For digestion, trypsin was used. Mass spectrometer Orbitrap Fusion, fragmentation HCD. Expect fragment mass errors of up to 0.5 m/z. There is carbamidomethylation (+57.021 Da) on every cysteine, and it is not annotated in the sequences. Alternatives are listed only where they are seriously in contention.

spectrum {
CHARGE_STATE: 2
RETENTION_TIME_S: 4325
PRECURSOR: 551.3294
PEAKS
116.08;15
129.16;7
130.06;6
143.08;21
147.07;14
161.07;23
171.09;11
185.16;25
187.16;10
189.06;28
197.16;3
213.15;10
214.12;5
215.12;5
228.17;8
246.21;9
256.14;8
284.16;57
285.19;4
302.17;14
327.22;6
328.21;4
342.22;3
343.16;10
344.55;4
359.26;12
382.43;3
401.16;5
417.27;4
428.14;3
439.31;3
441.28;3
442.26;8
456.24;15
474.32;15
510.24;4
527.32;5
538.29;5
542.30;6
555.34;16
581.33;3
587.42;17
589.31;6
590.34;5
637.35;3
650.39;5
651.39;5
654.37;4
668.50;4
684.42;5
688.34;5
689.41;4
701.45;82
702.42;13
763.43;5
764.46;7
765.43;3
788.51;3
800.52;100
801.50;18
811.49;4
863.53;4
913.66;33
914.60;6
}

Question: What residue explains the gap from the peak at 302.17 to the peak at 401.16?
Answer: With a residue mass of 99.07, valine (V) matches the gap of 98.99.

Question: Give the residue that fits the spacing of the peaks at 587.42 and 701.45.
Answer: Gap 114.03: asparagine (N), residue mass 114.04.

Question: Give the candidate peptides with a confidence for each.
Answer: STIVNLDLVK
Estimated confidence: 99%
Lower-ranked matches: none

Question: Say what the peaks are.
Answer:
* 129.16 = y1-H2O
* 147.07 = y1
* 161.07 = a2
* 171.09 = b2-H2O
* 189.06 = b2
* 228.17 = y2-H2O
* 246.21 = y2
* 284.16 = b3-H2O
* 302.17 = b3
* 359.26 = y3
* 401.16 = b4
* 456.24 = y4-H2O
* 474.32 = y4
* 587.42 = y5
* 684.42 = y6-NH3
* 701.45 = y6
* 702.42 = y6 isotope
* 800.52 = y7
* 801.50 = y7 isotope
* 913.66 = y8
* 914.60 = y8 isotope

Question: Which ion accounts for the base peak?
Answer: m/z 800.52 is due to y7, that is, the last 7 residues (VNLDLVK), charge 1+.

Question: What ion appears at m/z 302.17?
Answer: For m/z 302.17, the assignment is b3: the first 3 residues (STI), charge 1+.

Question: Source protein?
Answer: Chemotaxis protein CheY (HKX05_04645, A0A147HTJ0, Sphingomonas sanguinis), residues 221 to 230 (shared; other genes: 2).

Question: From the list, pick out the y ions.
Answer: y1, y2, y3, y4, y5, y6, y7 and y8.